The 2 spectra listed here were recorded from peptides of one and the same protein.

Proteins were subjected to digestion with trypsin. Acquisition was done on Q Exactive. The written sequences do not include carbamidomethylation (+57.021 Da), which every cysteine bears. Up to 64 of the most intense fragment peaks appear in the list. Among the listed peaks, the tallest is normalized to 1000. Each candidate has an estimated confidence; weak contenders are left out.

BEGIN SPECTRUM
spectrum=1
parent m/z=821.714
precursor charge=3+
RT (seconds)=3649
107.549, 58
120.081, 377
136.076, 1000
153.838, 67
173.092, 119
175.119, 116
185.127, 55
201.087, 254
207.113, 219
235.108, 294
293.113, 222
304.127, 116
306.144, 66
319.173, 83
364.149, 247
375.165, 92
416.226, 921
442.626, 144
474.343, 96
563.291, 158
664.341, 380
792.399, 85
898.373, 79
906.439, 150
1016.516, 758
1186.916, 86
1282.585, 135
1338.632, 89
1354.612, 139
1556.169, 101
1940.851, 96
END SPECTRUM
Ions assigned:
120.081  imm. F
136.076  imm. Y
173.092  a2
175.119  y1
185.127  internal IA
201.087  b2
293.113  internal EY
319.173  y3
364.149  b3
416.226  y4
563.291  y5
664.341  y6
792.399  y7
906.439  y8
1282.585  y12
Peptide call: AEYEAGNYVIAGGDFNQTFPGSR - firm, 99%

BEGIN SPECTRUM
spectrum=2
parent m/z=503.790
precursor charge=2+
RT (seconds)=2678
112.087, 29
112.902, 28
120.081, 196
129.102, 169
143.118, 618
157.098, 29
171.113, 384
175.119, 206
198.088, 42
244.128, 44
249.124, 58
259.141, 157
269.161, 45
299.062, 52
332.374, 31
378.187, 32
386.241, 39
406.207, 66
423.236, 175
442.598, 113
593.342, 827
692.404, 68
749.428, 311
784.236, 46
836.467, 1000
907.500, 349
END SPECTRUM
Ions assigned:
112.087  imm. R-NH3
120.081  imm. F
129.102  internal GV-CO
143.118  a2
157.098  internal GV
171.113  b2
175.119  y1
244.128  internal SGV
249.124  internal FT
259.141  y2-NH3
406.207  y3-NH3
423.236  y3
593.342  y5
692.404  y6
749.428  y7
836.467  y8
907.500  y9
Peptide call: VASGVGLFTR - firm, 99%

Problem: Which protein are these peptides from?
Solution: Endonuclease/exonuclease/phosphatase domain-containing protein (HMPREF9195_01522, A0AA87NLS0, Treponema medium).

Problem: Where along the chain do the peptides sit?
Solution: VASGVGLFTR (169-178), AEYEAGNYVIAGGDFNQTFPGSR (248-270).

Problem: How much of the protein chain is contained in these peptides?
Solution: The protein has 367 residues and they cover 33 of them (9%).